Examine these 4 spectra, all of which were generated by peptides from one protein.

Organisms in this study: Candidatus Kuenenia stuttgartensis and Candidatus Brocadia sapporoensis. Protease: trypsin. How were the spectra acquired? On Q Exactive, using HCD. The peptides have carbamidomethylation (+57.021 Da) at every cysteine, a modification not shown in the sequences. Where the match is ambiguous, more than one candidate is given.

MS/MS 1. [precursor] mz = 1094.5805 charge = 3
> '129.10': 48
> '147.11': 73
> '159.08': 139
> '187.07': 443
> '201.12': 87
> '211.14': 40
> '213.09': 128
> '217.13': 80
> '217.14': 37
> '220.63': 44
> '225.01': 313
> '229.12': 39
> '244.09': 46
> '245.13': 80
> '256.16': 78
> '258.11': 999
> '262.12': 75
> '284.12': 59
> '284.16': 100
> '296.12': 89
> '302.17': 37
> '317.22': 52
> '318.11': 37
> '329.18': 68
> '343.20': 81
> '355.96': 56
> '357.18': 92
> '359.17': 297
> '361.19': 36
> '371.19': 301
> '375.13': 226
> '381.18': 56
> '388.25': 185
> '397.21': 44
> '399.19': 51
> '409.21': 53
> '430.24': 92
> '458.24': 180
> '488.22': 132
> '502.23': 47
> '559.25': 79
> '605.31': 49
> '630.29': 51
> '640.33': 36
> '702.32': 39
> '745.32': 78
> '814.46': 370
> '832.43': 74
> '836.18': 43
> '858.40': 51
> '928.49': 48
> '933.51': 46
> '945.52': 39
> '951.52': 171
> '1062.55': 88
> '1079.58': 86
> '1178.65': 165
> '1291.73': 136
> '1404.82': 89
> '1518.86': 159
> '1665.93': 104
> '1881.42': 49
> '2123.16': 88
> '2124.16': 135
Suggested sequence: DAALMGADISTIPFNVFNLLVQHPLTDAGIK [0.99]
Assigned peaks: y1-H2O 129.10 | y1 147.11 | a2 159.08 | b2 187.07 | IS internal 201.12 | IP internal 211.14 | PF-CO internal 217.13 | DI internal 229.12 | GAD internal 244.09 | PF internal 245.13 | AAL internal 256.16 | b3 258.11 | FN internal 262.12 | IST-H2O internal 284.16 | IST internal 302.17 | y3 317.22 | a4 343.20 | GADI internal 357.18 | PFN internal 359.17 | FNV internal 361.19 | b4 371.19 | MGAD internal 375.13 | y4 388.25 | PFNV internal 458.24 | b5 502.23 | b6 559.25 | PFNVF internal 605.31 | b7 630.29 | b8 745.32 | y8 814.46 | b9 858.40 | y9-H2O 933.51 | y9 951.52 | y10-NH3 1062.55 | y10 1079.58 | y11 1178.65 | y12 1291.73 | y13 1404.82 | y14 1518.86 | y15 1665.93 | y19 2123.16 | y19 13C 2124.16

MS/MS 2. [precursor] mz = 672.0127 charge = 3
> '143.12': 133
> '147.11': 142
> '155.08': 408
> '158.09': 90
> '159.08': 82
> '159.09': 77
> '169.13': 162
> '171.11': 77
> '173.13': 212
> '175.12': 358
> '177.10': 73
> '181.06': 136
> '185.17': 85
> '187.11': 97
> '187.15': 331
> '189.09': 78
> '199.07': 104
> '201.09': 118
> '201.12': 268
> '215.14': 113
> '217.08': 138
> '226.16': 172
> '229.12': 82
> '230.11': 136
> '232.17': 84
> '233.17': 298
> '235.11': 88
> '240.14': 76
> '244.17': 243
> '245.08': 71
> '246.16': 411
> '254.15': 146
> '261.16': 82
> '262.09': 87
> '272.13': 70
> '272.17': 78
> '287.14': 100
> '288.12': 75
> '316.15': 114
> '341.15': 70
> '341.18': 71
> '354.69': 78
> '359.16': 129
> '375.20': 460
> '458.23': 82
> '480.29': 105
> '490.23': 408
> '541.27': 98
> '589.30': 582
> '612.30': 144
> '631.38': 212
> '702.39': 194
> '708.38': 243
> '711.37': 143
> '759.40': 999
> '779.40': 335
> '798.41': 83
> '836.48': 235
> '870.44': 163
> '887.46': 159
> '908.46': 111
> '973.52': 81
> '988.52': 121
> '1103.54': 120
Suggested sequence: GPVSAEAVSLDTQGLVDEAR [0.99]
Assigned peaks: AV-CO internal 143.12 | b2 155.08 | y1-NH3 158.09 | SA internal 159.08 | AV internal 171.11 | SL-CO internal 173.13 | y1 175.12 | VS internal 187.11 | DT-CO internal 189.09 | DT-H2O internal 199.07 | AE internal 201.09 | SL internal 201.12 | DT internal 217.08 | a3 226.16 | LD internal 229.12 | TQ internal 230.11 | DE internal 245.08 | y2 246.16 | b3 254.15 | AEA internal 272.13 | TQG internal 287.14 | SLD internal 316.15 | b4 341.18 | SAEA internal 359.16 | y3 375.20 | y4 490.23 | b6 541.27 | y5 589.30 | b7 612.30 | y6 702.39 | b8 711.37 | y7 759.40 | b9 798.41 | y8-NH3 870.44 | y8 887.46 | y10 1103.54

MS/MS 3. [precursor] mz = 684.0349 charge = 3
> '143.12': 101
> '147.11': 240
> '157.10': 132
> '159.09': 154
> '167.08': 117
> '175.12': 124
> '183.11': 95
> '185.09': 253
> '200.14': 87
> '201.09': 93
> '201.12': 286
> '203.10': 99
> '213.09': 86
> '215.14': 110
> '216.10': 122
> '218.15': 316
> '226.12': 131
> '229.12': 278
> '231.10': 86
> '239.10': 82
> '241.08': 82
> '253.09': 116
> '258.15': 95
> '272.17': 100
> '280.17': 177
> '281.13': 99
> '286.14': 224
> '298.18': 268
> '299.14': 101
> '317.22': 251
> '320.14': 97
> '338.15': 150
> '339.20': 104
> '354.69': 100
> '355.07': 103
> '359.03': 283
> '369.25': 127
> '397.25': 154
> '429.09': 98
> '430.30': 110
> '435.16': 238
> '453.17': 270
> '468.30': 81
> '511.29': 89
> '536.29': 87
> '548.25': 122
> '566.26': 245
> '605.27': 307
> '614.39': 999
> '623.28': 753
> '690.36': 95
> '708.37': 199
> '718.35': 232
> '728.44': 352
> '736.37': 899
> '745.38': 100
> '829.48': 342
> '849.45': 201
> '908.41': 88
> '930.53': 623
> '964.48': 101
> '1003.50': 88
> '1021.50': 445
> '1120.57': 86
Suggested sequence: EAHDLGILDGVTTNPSLVAK [0.99]
Assigned peaks: y1 147.11 | GV internal 157.10 | PS-H2O internal 167.08 | PS internal 185.09 | y2-H2O 200.14 | b2 201.09 | y2-NH3 201.12 | TT internal 203.10 | TN internal 216.10 | y2 218.15 | DL internal 229.12 | HD internal 253.09 | GVT internal 258.15 | PSL-H2O internal 280.17 | NPS-H2O internal 281.13 | DLG internal 286.14 | PSL internal 298.18 | NPS internal 299.14 | y3 317.22 | b3-H2O 320.14 | b3 338.15 | PSLV internal 397.25 | y4 430.30 | b4-H2O 435.16 | b4 453.17 | b5-H2O 548.25 | b5 566.26 | b6-H2O 605.27 | y6 614.39 | b6 623.28 | a7 708.37 | b7-H2O 718.35 | y7 728.44 | b7 736.37 | y8 829.48 | b8 849.45 | y9 930.53 | b9 964.48 | b10-H2O 1003.50 | b10 1021.50 | b11 1120.57

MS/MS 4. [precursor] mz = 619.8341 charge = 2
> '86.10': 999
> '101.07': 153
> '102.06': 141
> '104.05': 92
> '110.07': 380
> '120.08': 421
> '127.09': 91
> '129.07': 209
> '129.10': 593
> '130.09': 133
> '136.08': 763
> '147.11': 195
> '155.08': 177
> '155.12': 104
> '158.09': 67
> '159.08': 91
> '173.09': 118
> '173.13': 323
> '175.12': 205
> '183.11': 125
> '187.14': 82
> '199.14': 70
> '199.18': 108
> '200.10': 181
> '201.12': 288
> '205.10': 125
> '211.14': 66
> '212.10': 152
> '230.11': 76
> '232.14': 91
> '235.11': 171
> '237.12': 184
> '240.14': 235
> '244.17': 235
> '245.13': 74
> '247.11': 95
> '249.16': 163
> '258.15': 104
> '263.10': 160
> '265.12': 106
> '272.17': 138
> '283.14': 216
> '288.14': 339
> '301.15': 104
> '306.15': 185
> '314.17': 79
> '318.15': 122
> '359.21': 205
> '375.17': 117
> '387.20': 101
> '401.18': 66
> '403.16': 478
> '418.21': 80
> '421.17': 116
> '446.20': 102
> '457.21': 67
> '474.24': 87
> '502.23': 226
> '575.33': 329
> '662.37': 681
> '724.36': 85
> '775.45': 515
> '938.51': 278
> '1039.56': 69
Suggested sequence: AGATYISPFVGR [0.99]
Assigned peaks: Imm-L/I 86.10 | a2 101.07 | Imm-F 120.08 | b2 129.07 | Imm-Y 136.08 | AT-H2O internal 155.08 | y1-NH3 158.09 | AT internal 173.09 | IS-CO internal 173.13 | y1 175.12 | IS-H2O internal 183.11 | b3 200.10 | IS internal 201.12 | GAT-H2O internal 212.10 | GAT internal 230.11 | y2 232.14 | TY-CO internal 237.12 | PF internal 245.13 | TY-H2O internal 247.11 | TY internal 265.12 | b4-H2O 283.14 | b4 301.15 | b5-H2O 446.20 | y5 575.33 | y6 662.37 | y7 775.45 | y8 938.51 | y9 1039.56

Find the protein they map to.
Probable transaldolase (fsaA, Q1Q794, Kuenenia stuttgartiensis).

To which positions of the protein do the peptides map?
EAHDLGILDGVTTNPSLVAK (15-34), GPVSAEAVSLDTQGLVDEAR (52-71), AGATYISPFVGR (121-132), DAALMGADISTIPFNVFNLLVQHPLTDAGIK (173-203).

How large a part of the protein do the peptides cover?
They cover 39% of the protein, 83 of its 215 residues.